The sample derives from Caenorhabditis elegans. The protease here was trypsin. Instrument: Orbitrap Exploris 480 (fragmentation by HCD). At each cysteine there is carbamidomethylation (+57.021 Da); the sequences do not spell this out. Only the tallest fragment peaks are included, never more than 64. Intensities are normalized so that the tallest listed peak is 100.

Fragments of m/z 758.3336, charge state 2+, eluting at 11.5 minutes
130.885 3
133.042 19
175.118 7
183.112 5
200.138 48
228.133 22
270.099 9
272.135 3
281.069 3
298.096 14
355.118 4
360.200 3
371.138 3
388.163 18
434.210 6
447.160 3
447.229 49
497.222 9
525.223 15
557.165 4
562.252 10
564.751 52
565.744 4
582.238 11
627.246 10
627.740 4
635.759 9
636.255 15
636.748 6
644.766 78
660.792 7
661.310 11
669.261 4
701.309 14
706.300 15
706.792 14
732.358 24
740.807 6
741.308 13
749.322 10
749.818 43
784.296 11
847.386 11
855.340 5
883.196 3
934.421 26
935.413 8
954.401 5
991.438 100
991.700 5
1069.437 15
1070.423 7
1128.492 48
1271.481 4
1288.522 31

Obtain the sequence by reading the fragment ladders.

The neutral mass is 1514.653 Da for the 2+ precursor at m/z 758.3336.

y ions, from the C-terminus, starting at water plus a proton (19.018):
y1 175.118: +156.100 = R
y3 360.200: +185.082 = tentatively A + N, or G + Q, order unknown
y4 447.229: +87.029 = S
y5 562.252: +115.023 = D
y6 661.310: +99.058 = V
y7 732.358: +71.048 = A
y8 847.386: +115.028 = D
y9 934.421: +87.035 = S
y10 991.438: +57.017 = G
y11 1128.492: +137.054 = H
y12 1288.522: +160.030 = C(+57.02)
Spacing between the final y ion and MH+: 227.14 = tentatively A + R, or L/I + N, or Q + V, order unknown

For the b series, read from the N-terminus and start from a proton (1.007):
b2 228.133: +227.126 = tentatively A + R, or L/I + N, or Q + V, order unknown
b3 388.163: +160.030 = C(+57.02)
b4 525.223: +137.060 = H
b5 582.238: +57.015 = G
b6 669.261: +87.023 = S
b7 784.296: +115.035 = D
b8 855.340: +71.044 = A
b9 954.401: +99.061 = V
b10 1069.437: +115.036 = D

Result: <227.126>CHGSDAVDS<185.082>R, incomplete where a mass is shown.

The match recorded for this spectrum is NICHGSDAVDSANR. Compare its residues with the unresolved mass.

- NI: calculated 227.127, observed 227.126
- AN: calculated 185.080, observed 185.082
Total: 1514.653 Da calculated, 1514.653 Da from the precursor.

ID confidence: 99%
Fragment annotation:
991.438,y10
644.766,y12^2
564.751,y11^2
447.229,y4
1128.492,y11
200.138,a2
749.818,p-NH3^2
1288.522,y12
934.421,y9
732.358,y7
228.133,b2
133.042,imm C(cam)
388.163,b3
525.223,b4
636.255,y12-NH3^2
1069.437,b10
701.309,y13^2
298.096,internal CH
847.386,y8
784.296,b7
582.238,b5
661.310,y6
749.322,p-H2O^2
562.252,y5
270.099,internal CH-CO
635.759,y12-H2O^2
497.222,a4
175.118,y1
855.340,b8
954.401,b9
1271.481,y12-NH3
669.261,b6
355.118,internal CHG
272.135,y2-NH3
360.200,y3
371.138,b3-NH3